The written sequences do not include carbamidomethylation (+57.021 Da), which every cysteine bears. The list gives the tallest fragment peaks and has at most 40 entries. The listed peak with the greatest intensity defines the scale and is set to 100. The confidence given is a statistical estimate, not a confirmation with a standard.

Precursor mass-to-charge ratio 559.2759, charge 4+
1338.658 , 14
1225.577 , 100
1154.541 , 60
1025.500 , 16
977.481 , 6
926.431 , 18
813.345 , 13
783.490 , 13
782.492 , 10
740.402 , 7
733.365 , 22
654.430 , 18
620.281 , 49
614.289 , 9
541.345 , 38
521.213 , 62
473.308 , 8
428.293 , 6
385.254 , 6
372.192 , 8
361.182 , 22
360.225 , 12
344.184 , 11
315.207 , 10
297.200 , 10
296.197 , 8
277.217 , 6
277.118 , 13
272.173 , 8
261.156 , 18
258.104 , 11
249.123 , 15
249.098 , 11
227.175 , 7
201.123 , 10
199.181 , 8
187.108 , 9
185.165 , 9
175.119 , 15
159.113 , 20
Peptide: [-17.0265]-QHLCGPHLVEALYLVCGER (99%)
Mods: cyclisation to pyroglutamate on the N-terminus
Chemical formula: C98H152N28O28S2
Calculated monoisotopic mass: 2233.0772 Da
Mass error: -1.2 ppm
Protein match: Insulin-1 (Ins1, P01325)
Organism: Mus musculus
Ions assigned:
1338.658 , 14 b12
1225.577 , 100 b11
1154.541 , 60 b10
1025.500 , 16 b9
977.481 , 6 none
926.431 , 18 b8
813.345 , 13 b7
783.490 , 13 none
782.492 , 10 none
740.402 , 7 none
733.365 , 22 y6
654.430 , 18 none
620.281 , 49 y5
614.289 , 9 none
541.345 , 38 none
521.213 , 62 y4
473.308 , 8 none
428.293 , 6 none
385.254 , 6 none
372.192 , 8 none
361.182 , 22 y3
360.225 , 12 none
344.184 , 11 none
315.207 , 10 none
297.200 , 10 none
296.197 , 8 none
277.217 , 6 none
277.118 , 13 none
272.173 , 8 none
261.156 , 18 none
258.104 , 11 none
249.123 , 15 none
249.098 , 11 b2
227.175 , 7 none
201.123 , 10 none
199.181 , 8 none
187.108 , 9 none
185.165 , 9 none
175.119 , 15 y1
159.113 , 20 none

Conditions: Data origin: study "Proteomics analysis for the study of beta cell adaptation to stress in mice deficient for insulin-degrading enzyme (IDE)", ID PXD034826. Taxon: Mus musculus. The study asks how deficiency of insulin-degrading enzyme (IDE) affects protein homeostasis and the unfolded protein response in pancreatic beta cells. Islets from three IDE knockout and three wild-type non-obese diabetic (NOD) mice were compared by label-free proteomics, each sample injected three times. The proteins were cleaved with trypsin. These spectra were measured on timsTOF. Charge deconvolution was applied to those fragments whose charge was readable.